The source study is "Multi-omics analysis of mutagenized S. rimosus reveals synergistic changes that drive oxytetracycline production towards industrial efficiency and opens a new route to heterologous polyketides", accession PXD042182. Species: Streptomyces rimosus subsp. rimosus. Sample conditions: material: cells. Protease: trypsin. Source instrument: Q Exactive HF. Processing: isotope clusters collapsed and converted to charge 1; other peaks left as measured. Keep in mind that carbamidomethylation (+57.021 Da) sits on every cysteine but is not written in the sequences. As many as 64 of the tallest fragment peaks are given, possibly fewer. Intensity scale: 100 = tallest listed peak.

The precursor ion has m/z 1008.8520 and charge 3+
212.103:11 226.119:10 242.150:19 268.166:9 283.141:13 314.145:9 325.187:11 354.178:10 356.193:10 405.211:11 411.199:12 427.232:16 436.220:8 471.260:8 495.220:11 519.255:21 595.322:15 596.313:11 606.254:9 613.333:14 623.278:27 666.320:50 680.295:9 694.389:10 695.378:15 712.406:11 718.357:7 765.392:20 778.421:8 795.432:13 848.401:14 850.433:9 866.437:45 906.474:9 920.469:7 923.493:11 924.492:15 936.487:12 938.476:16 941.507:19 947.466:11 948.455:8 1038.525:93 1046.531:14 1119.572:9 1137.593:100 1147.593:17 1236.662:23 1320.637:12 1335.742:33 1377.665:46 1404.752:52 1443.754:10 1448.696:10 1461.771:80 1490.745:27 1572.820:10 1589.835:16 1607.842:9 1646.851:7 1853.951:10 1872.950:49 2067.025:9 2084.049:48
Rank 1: IQNASVVTQPDPNAQGPAVVTATVFNNGSK
Match confidence: 99%
Modified residues: none; Elemental formula: C130H210N38O45; Theoretical neutral mass: 3023.5312 Da; Precursor error: +1.0 ppm; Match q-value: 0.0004; Protein: DUF461 domain-containing protein (SRIMR7_16380, A0ABY3Z0F2); Taxon: Streptomyces rimosus; Neutral mass: 3023.534 Da; Order not fixed by the main ion series: I1-Q2, S5-V6, T8-Q9, P10-D11, P12-A14, P17-A18, T21-A22, N27-K30
Identified fragments:
405.21	y4
519.26	y5
666.32	y6
765.39	y7
866.44	y8
1038.53	y10
1137.59	y11
1236.66	y12
1404.75	y14
1461.77	y15
1589.84	y16
936.49	y19^2
2084.05	y21
242.15	b2
356.19	b3
427.23	b4
613.33	b6
712.41	b7
941.51	b9
1443.75	y15-H2O
1572.82	y16-NH3
1853.95	y19-H2O
2067.03	y21-NH3
595.32	b6-H2O
694.39	b7-H2O
695.38	b7-NH3
923.49	b9-H2O
212.10	internal PN
226.12	internal QP
268.17	internal PAV
283.14	internal PNA
314.15	internal QNA
325.19	internal GPAV
354.18	internal AQGP
411.20	internal PNAQ
495.22	internal PDPNA
623.28	internal PDPNAQ